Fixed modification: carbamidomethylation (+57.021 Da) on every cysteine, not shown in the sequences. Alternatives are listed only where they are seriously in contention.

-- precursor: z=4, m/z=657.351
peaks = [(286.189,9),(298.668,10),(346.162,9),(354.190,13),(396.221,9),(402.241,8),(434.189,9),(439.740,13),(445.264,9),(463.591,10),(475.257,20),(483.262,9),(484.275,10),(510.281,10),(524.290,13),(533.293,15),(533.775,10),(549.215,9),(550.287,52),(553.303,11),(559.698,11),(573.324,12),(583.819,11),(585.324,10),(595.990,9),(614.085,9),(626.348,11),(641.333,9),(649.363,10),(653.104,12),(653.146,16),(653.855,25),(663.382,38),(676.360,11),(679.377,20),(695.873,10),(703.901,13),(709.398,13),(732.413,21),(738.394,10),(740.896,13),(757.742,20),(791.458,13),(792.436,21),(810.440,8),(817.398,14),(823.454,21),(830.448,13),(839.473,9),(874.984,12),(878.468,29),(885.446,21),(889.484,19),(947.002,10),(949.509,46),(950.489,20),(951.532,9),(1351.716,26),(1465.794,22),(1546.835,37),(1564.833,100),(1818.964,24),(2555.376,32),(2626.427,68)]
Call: ASSLAARPSSHVGEITIASGALSCKR
Chance of being right: 90%
Could also be: nothing close
Mods: only the fixed ones; Molecular formula: C109H188N36O37S; Monoisotopic mass: 2625.3657 Da; Bond coverage: 8 of 25; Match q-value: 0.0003
Marked peaks:
286.189: y2-NH3
396.221: y7^2+
439.740: y8^2+
475.257: y9^2+
483.262: b6-H2O
550.287: y4
573.324: y11-H2O^2+
595.990: y17^3+
653.104: precursor-NH3^4+
823.454: y24^3+
839.473: b17^2+
874.984: b18^2+
878.468: y8
949.509: y9
1546.835: b16-H2O
1564.833: b16
1818.964: b19-NH3
2555.376: y25
2626.427: precursor

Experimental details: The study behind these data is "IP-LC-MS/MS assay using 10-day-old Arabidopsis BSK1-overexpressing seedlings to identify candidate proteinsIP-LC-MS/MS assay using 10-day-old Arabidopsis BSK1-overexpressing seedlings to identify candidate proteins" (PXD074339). The sample under study is from Arabidopsis thaliana. Sample conditions: material: seedlings; time: 10 days; extract: anti-GFP immunoprecipitation. Enzyme used for proteolysis: trypsin. MS instrument: timsTOF Pro | fragmentation: CID.